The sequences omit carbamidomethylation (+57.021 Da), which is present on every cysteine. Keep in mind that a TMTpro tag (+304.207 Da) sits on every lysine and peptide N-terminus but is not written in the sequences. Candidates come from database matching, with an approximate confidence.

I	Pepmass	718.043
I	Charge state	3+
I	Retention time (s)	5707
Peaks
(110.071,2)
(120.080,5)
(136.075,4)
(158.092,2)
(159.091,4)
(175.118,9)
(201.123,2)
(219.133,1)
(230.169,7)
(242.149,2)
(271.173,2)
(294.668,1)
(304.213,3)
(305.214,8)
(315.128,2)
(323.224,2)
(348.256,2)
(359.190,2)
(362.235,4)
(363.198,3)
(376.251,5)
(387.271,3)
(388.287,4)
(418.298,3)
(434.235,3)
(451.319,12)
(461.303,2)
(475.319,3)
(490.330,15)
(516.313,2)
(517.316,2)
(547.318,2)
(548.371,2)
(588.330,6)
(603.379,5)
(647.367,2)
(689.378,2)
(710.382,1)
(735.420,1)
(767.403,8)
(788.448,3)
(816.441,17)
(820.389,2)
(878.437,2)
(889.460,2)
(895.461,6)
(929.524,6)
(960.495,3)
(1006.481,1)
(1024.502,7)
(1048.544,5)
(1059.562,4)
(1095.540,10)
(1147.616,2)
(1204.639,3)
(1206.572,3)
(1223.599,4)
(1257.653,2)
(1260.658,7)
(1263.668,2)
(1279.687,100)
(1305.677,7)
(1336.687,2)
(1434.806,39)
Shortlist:
1. GPEEVLQAEQGYLASTR 0.99
Monoisotopic mass: 2151.1133 Da; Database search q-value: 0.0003; Taxon: Mus musculus; Observed mass: 2151.107 Da; Order not fixed by the main ion series: P2-E3, E4-V5, S15-T16
Identified fragments:
  136.075 imm(Y)
  158.092 y1-17
  175.118 y1
  305.214 cleaved tag
  315.128 internal EQG
  362.235 b1
  363.198 y3
  434.235 y4
  547.318 y5
  588.330 b3
  710.382 y6
  767.403 y7
  788.448 a5
  816.441 b5
  878.437 y8-17
  895.461 y8
  929.524 b6
  1024.502 y9
  1095.540 y10
  1206.572 y11-17
  1223.599 y11
  1257.653 b9
  1336.687 y12

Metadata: Organism of origin: Mus musculus. The protease used was trypsin. The instrument used was Orbitrap Fusion Lumos.